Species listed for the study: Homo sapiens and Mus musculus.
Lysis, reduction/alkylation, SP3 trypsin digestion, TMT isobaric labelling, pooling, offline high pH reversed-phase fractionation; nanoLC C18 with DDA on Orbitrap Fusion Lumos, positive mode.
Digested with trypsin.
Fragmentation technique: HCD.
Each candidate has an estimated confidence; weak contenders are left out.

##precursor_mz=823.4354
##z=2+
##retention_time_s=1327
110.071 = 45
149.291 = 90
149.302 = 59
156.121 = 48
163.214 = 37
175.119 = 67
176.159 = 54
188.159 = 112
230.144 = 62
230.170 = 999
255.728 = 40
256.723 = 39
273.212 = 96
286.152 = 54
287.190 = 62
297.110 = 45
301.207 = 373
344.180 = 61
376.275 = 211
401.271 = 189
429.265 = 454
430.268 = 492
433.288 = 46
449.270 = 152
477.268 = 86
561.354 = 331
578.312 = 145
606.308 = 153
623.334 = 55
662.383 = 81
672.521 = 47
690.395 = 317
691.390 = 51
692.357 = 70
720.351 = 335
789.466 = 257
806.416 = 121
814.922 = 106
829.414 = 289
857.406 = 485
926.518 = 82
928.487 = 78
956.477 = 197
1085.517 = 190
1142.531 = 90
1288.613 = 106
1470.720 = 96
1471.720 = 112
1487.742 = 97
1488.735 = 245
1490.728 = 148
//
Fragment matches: y1 at 376.275 | y3 at 561.354 | y4 at 690.395 | y5 at 789.466 | y6 at 926.518 | b1 at 287.190 | b2 at 477.268 | b3 at 606.308 | b4 at 720.351 | b5 at 857.406 | b6 at 956.477 | b7 at 1085.517 | b8 at 1142.531 | a2 at 449.270 | a3 at 578.312 | a4 at 692.357 | a5 at 829.414 | a6 at 928.487 | parent-NH3²⁺ at 814.922 | immonium H at 110.071 | cleaved tag at 230.170
Peptide: (+229.16)-GW(+3.99)ENHVEGQK(+229.16) [90%]
Molecular formula: C66[13C]8H114N18[15N]2O22; Explained intensity: 57%; Backbone bonds with an ion: 9 of 9; Precursor neutral mass: 1644.856 Da; Residues the ladder does not order: none